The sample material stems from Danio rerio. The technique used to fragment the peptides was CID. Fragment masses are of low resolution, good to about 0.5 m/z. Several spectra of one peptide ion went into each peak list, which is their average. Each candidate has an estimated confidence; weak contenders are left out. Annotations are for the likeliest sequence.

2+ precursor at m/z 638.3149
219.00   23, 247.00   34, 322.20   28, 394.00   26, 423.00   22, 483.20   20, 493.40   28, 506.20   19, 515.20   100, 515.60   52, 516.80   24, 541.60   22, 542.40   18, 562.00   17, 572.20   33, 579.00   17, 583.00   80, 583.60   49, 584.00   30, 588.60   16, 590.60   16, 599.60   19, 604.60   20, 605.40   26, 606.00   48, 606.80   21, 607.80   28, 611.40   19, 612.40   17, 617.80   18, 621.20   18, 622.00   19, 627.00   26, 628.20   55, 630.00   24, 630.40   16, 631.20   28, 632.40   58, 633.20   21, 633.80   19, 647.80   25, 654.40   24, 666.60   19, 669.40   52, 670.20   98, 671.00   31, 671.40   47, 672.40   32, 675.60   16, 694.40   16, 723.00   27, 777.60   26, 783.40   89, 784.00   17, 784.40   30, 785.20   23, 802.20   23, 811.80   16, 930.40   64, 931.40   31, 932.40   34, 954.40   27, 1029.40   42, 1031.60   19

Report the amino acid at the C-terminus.
Arginine [R].

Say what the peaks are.
322.20,y2
423.00,y3
583.00,y4
670.20,y5
783.40,y6
930.40,y7
1029.40,y8
515.20,y8++
247.00,b2
493.40,b4
954.40,b8
219.00,a2
931.40,y7 isotope

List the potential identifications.
* VFVM(+15.99)LSC(+57.02)TFR: almost certain